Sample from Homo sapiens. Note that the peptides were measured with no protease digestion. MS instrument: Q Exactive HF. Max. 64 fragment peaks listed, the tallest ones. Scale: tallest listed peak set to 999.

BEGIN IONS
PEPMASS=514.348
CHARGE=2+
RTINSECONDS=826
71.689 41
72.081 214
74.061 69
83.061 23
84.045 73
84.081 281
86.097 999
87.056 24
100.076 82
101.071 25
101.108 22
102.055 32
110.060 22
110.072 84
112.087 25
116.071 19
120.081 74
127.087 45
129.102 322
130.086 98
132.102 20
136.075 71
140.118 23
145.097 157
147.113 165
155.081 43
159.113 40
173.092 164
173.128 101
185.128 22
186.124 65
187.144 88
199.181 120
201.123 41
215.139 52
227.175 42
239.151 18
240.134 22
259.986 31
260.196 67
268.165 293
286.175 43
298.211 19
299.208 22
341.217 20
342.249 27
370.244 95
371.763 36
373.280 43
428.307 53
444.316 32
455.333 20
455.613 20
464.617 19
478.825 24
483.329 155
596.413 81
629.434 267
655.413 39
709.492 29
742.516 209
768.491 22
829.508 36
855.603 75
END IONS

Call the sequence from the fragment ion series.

Converting the precursor at m/z 514.348 (2+) to neutral mass gives 1026.681 Da.

y series read C-terminus first; origin at water plus a proton (19.018):
y1 147.113: +128.095 = K
y2 260.196: +113.083 = L/I
y3 373.280: +113.084 = L/I
y4 444.316: +71.036 = A
y6 629.434: +185.118 = a gap, perhaps G + K
y7 742.516: +113.082 = L/I
y8 855.603: +113.087 = L/I
Intact peptide (MH+) less the final y ion: 172.09 = a gap, perhaps A + T

b series, read from the N-terminus, beginning at a proton (1.007):
b2 173.092: +172.085 = a gap, perhaps A + T
b3 286.175: +113.083 = L/I
b(n) 655.413: +369.238 = residues not identified by this step
b(n) 768.491: +113.078 = L/I
What is left from the last b ion to MH+ less water: 241.19 = a gap, perhaps K + L/I

So far the sequence reads [172.085]LL[185.118]ALLK, with masses in place of the unread parts. Leu and Ile weigh the same, so both are written L.

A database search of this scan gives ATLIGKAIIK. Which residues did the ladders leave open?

Gap 172.085 -> AT (172.085)
Gap 185.118 -> GK (185.116)
Peptide mass: 1026.680 Da (calculated).

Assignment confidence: confident
Interpreted peaks:
immonium T: 74.061
immonium K-NH3: 84.081
immonium L/I: 86.097
immonium K: 101.108
y1-H2O: 129.102
y1-NH3: 130.086
a2: 145.097
y1: 147.113
b2-H2O: 155.081
b2: 173.092
int. AI: 185.128
int. GK: 186.124
int. TL-CO: 187.144
int. LI-CO: 199.181
int. TL: 215.139
int. LI: 227.175
y2: 260.196
b3-H2O: 268.165
b3: 286.175
int. AII: 298.211
int. IGK: 299.208
int. IGKA: 370.244
y7 2+: 371.763
y3: 373.280
y8 2+: 428.307
y4: 444.316
y9 2+: 478.825
y6: 629.434
b7: 655.413
y7: 742.516
b8: 768.491
y8: 855.603